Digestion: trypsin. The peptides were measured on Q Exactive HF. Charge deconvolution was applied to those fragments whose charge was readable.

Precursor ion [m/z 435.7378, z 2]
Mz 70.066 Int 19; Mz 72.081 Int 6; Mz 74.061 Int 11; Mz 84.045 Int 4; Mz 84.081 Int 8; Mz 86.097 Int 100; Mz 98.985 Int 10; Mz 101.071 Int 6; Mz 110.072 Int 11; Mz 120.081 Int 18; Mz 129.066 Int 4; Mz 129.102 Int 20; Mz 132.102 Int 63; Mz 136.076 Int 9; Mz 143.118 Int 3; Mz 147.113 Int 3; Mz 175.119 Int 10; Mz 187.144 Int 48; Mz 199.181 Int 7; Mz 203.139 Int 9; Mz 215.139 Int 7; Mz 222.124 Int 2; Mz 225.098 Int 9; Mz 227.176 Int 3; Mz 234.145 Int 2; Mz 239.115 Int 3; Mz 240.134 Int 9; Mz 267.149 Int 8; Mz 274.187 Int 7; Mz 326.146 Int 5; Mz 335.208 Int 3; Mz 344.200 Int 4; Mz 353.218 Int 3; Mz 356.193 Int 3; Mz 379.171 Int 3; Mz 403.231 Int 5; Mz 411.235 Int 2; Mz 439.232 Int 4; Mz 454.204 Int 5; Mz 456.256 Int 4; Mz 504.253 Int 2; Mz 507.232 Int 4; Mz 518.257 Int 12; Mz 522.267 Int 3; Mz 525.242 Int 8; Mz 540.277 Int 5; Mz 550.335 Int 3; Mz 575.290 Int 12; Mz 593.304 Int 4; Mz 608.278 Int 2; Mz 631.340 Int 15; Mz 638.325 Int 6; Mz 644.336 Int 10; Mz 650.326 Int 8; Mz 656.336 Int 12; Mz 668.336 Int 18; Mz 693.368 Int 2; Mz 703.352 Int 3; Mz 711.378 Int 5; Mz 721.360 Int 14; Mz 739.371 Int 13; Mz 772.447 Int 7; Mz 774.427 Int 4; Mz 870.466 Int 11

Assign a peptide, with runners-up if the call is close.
{"[Gln->pyro-Glu]-QKLDEVR": "99%"}

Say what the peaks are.
175.119: y1, 274.187: y2, 403.231: y3, 518.257: y4, 631.340: y5, 240.134: b2, 353.218: b3, 222.124: b2-H2O, 335.208: b3-H2O, 84.045: a1, 870.466: p, 72.081: immonium V, 84.081: immonium K-NH3, 86.097: immonium L/I, 101.071: immonium Q

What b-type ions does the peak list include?
b2 and b3.